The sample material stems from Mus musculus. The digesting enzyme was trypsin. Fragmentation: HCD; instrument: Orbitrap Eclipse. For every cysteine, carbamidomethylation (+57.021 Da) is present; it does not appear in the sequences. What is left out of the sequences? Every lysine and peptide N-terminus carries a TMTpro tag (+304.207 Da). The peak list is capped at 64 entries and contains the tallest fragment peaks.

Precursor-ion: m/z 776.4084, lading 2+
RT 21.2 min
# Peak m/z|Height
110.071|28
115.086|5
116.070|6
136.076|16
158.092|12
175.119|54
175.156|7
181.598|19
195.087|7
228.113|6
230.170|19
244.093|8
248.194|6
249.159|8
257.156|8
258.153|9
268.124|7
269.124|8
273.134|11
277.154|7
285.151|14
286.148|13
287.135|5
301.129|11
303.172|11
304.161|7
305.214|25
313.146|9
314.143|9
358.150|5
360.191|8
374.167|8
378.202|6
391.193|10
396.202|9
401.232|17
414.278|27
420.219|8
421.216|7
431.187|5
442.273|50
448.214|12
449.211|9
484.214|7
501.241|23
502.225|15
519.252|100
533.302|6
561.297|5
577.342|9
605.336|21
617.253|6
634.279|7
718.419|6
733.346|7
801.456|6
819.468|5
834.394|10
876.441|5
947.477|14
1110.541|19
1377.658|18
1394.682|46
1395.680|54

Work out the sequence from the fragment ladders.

Given a precursor m/z of 776.4084 and a charge of 2+, the neutral mass equals 1550.802 Da.

Reading from the C-terminal end, the y series starts at water plus a proton (19.018):
y1 175.119: +156.101 = R
y2 304.161: +129.042 = E
y3 391.193: +87.032 = S
y4 519.252: +128.059 = Q
y5 634.279: +115.027 = D
y6 733.346: +99.067 = V
y7 834.394: +101.048 = T
y8 947.477: +113.083 = L/I
y9 1110.541: +163.064 = Y
Last y ion to MH+: 441.27 = H with the terminal +304.21

b series read N-terminus first; origin at a proton (1.007):
b1 442.273: +441.266 = H with the terminal +304.21
b2 605.336: +163.063 = Y
b3 718.419: +113.083 = L/I
b4 819.468: +101.049 = T

The peptide assignment is HYLTVDQSER, for which the calculated mass is 1550.801 Da. The mass differences alone cannot distinguish L from I.

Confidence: 0.99
Annotated peaks:
110.071	Imm-H
136.076	Imm-Y
158.092	y1-NH3
175.119	y1
244.093	internal DQ
249.159	internal YL-CO
277.154	internal YL
286.148	y2-H2O
287.135	y2-NH3
304.161	y2
305.214	cleaved tag
360.191	internal YLT-H2O
374.167	y3-NH3
378.202	internal YLT
391.193	y3
414.278	a1
442.273	b1
501.241	y4-H2O
502.225	y4-NH3
519.252	y4
577.342	a2
605.336	b2
617.253	y5-NH3
634.279	y5
718.419	b3
733.346	y6
801.456	b4-H2O
819.468	b4
834.394	y7
947.477	y8
1110.541	y9